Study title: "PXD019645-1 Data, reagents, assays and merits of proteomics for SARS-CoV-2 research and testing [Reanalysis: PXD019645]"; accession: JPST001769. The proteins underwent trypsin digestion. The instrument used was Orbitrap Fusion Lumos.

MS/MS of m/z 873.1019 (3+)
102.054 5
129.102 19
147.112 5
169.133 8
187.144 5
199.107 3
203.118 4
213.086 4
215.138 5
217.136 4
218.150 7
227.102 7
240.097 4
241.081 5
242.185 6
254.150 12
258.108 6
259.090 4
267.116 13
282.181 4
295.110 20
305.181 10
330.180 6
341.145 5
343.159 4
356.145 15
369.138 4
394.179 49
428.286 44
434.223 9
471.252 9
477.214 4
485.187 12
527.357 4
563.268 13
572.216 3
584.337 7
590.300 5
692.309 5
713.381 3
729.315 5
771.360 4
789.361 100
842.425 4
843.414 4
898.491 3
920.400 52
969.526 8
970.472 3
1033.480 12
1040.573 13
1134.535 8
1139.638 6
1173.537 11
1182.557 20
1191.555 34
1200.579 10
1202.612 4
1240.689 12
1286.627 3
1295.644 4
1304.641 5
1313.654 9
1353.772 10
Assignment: LKNDIEEQETLLGTIMPEEESAK
Estimated probability: 0.99
Molecular formula: C111H185N27O43S
Calculated mass: 2616.2840 Da
Precursor mass error: -0.1 ppm
Share of listed intensity explained: 64%
Backbone bonds with an ion: 19 of 22
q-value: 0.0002
Stretches of unproven order: L1-K2, N3-D4, E9-T10
Ion assignments: 147.11 y1, 218.15 y2, 305.18 y3, 434.22 y4, 563.27 y5, 692.31 y6, 789.36 y7, 920.40 y8, 1033.48 y9, 1134.54 y10, 1191.56 y11, 1304.64 y12, 242.19 b2, 471.25 b4, 584.34 b5, 713.38 b6, 842.43 b7, 970.47 b8, 1200.58 b10, 1313.65 b11, 129.10 y1-H2O, 771.36 y7-H2O, 1173.54 y11-H2O, 1286.63 y12-H2O, 1182.56 b10-H2O, 1295.64 b11-H2O, 187.14 int(TL-CO), 199.11 int(PE-CO), 215.14 int(TL), 227.10 int(PE), 240.10 int(EQ-H2O), 241.08 int(EE-H2O), 258.11 int(EQ), 259.09 int(EE), 343.16 int(NDI), 356.15 int(PEE), 485.19 int(PEEE), 572.22 int(PEEES), 102.05 imm(E)